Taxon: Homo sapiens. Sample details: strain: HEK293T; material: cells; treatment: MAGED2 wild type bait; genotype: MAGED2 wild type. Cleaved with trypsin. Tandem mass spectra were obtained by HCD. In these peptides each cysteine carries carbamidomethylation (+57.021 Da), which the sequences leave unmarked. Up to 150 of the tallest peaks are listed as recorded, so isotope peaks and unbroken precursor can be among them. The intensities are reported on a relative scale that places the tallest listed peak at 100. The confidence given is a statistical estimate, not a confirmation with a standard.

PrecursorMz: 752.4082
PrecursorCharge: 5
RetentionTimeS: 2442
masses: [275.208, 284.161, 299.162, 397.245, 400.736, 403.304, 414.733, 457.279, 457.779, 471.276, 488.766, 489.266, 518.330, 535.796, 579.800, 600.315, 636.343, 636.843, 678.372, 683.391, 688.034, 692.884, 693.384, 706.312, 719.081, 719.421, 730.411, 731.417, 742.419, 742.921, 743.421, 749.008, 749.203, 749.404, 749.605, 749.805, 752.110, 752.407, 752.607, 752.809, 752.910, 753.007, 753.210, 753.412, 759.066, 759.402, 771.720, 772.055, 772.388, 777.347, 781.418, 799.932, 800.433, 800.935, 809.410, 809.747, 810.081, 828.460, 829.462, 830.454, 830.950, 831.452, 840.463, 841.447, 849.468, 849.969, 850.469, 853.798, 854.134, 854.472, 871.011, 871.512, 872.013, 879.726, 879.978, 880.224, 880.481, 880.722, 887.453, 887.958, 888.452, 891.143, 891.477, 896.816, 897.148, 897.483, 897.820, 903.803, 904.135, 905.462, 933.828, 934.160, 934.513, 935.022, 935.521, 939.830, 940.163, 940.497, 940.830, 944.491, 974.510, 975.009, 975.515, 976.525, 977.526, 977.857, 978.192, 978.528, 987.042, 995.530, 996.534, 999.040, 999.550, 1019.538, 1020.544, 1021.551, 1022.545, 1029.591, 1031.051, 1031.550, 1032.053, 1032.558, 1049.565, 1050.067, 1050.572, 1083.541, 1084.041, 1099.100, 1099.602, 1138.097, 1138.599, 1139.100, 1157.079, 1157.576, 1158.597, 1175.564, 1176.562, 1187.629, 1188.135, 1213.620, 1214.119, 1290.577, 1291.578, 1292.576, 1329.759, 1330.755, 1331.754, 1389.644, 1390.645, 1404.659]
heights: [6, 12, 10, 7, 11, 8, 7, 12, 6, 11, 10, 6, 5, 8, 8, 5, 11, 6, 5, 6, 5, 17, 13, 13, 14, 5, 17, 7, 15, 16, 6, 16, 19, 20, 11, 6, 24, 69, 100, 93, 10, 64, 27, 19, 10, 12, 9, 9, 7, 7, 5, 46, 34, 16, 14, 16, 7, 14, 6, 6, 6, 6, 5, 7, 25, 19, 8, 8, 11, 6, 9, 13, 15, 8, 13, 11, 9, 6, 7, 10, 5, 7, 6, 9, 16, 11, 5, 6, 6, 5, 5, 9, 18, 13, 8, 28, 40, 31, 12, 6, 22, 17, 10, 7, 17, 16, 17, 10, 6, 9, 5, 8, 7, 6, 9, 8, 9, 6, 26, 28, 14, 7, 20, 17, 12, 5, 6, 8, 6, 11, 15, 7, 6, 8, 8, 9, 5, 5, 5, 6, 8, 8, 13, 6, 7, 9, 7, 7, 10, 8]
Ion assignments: 275.208 = y2, 403.304 = y3, 414.733 = b7++, 471.276 = b8++, 518.330 = y4, 535.796 = b9++, 579.800 = y9++, 600.315 = b10++, 636.343 = y10++, 636.843 = y10++ iso1, 692.884 = y11++, 693.384 = y11++ iso1, 730.411 = y6, 731.417 = y6 iso1, 742.419 = y12++, 742.921 = y12++ iso1, 743.421 = y12++ iso2, 749.008 = parent-NH3^5, 749.203 = parent-NH3^5 iso1, 749.404 = parent-NH3^5 iso2, 749.605 = parent-NH3^5 iso3, 752.407 = parent^5, 752.607 = parent^5 iso1, 752.809 = parent^5 iso2, 753.007 = parent^5 iso3, 759.066 = b20+++, 759.402 = b20+++ iso1, 781.418 = b13++, 799.932 = y13++, 800.433 = y13++ iso1, 800.935 = y13++ iso2, 828.460 = b7, 829.462 = b7 iso1, 840.463 = y7-H2O, 841.447 = y7-NH3, 849.468 = y14++, 849.969 = y14++ iso1, 850.469 = y14++ iso2, 853.798 = y22+++, 854.134 = y22+++ iso1, 854.472 = y22+++ iso2, 896.816 = y23+++, 897.148 = y23+++ iso1, 897.483 = y23+++ iso2, 897.820 = y23+++ iso3, 934.513 = y16++, 935.022 = y16++ iso1, 935.521 = y16++ iso2, 939.830 = y24+++, 940.163 = y24+++ iso1, 940.497 = y24+++ iso2, 940.830 = y24+++ iso3, 974.510 = b17++, 975.009 = b17++ iso1, 975.515 = b17++ iso2, 977.526 = y25+++, 977.857 = y25+++ iso1, 978.192 = y25+++ iso2, 978.528 = y25+++ iso3, 995.530 = y8, 996.534 = y8 iso1, 999.040 = y17++, 999.550 = y17++ iso1, 1022.545 = b18-NH3++, 1031.051 = b18++, 1031.550 = b18++ iso1, 1032.053 = b18++ iso2, 1032.558 = b18++ iso3, 1049.565 = y18++, 1050.067 = y18++ iso1, 1050.572 = y18++ iso2, 1099.100 = y19++, 1099.602 = y19++ iso1, 1138.097 = b20++, 1138.599 = b20++ iso1, 1139.100 = b20++ iso2, 1158.597 = y9, 1187.629 = b21++, 1188.135 = b21++ iso1
First choice: NKTKENILEEFSKVTEGLVDVILYHQPDDKKK
Probability correct: 0.99
Modified residues: none
Calculated mass: 3756.9938 Da
Precursor error: +2.9 ppm
Protein match: Heterogeneous nuclear ribonucleoprotein R (HNRNPR, O43390)
Position in protein: 256-287
Species: Homo sapiens
Neutral mass: 3757.005 Da
Order not fixed by the main ion series: N1-I7, F11-K13, H25-Q26, P27-D28